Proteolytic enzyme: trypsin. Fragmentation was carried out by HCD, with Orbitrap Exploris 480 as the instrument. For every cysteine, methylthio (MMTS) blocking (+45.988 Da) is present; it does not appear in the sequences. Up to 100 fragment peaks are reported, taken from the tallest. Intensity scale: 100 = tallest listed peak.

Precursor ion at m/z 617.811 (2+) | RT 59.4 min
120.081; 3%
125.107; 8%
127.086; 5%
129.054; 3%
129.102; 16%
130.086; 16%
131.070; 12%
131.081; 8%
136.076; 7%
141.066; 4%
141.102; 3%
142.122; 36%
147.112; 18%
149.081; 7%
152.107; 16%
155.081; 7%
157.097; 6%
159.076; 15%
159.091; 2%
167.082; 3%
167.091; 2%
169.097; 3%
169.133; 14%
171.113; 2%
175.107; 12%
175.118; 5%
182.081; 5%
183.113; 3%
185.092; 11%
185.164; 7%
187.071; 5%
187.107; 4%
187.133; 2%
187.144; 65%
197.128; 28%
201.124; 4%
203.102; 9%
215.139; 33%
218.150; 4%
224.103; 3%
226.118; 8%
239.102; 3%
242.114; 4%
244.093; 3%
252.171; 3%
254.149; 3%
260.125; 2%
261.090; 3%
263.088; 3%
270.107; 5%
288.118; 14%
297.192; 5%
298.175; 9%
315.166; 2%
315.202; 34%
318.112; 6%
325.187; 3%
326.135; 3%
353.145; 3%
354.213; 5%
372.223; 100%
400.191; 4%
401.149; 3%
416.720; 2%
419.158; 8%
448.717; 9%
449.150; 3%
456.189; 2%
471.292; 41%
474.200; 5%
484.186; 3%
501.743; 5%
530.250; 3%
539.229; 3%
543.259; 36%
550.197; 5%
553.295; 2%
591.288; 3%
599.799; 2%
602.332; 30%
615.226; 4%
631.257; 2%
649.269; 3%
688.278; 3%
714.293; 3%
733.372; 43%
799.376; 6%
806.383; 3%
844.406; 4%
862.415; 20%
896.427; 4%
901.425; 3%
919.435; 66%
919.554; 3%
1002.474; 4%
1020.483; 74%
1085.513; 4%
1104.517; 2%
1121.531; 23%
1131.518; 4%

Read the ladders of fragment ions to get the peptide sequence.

The precursor at m/z 617.811 with charge 2+ has a neutral mass of 1233.607 Da.

Take water plus a proton (19.018) as the start and read the y series from the C-terminus:
y1 147.112: +128.094 = K
y2 218.150: +71.038 = A
y3 315.202: +97.052 = P
y4 372.223: +57.021 = G
y5 471.292: +99.069 = V
y6 602.332: +131.040 = M
y7 733.372: +131.040 = M
y8 862.415: +129.043 = E
y9 919.435: +57.020 = G
y10 1020.483: +101.048 = T
y11 1121.531: +101.048 = T
The gap from the last y ion to the whole peptide (MH+) is 113.08, which corresponds to L/I

Spectrum assigned to LTTGEMMVGPAK (calc. 1233.610 Da). The masses do not tell L from I, so that choice is not read from the ladders.

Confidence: 0.99
Peak identities: 147.11 = y1 | 218.15 = y2 | 315.20 = y3 | 372.22 = y4 | 471.29 = y5 | 602.33 = y6 | 733.37 = y7 | 862.42 = y8 | 919.44 = y9 | 1020.48 = y10 | 1121.53 = y11 | 215.14 = b2 | 129.10 = y1-H2O | 130.09 = y1-NH3 | 201.12 = y2-NH3 | 297.19 = y3-H2O | 354.21 = y4-H2O | 844.41 = y8-H2O | 901.43 = y9-H2O | 1002.47 = y10-H2O | 501.74 = y10-H2O 2+ | 197.13 = b2-H2O | 298.18 = b3-H2O | 187.14 = a2 | 127.09 = int. GP-CO | 131.08 = int. TG-CO | 141.07 = int. TG-H2O | 141.10 = int. PA-CO | 155.08 = int. GP | 157.10 = int. VG | 159.08 = int. TG | 169.10 = int. PA | 175.11 = int. TT-CO | 185.09 = int. TT-H2O | 187.07 = int. GE | 203.10 = int. TT | 226.12 = int. GPA | 242.11 = int. TTG-H2O | 254.15 = int. VGP | 260.13 = int. TTG | 261.09 = int. EM | 263.09 = int. MM | 270.11 = int. TGE-H2O | 288.12 = int. TGE | 318.11 = int. GEM | 325.19 = int. VGPA | 419.16 = int. TGEM | 449.15 = int. GEMM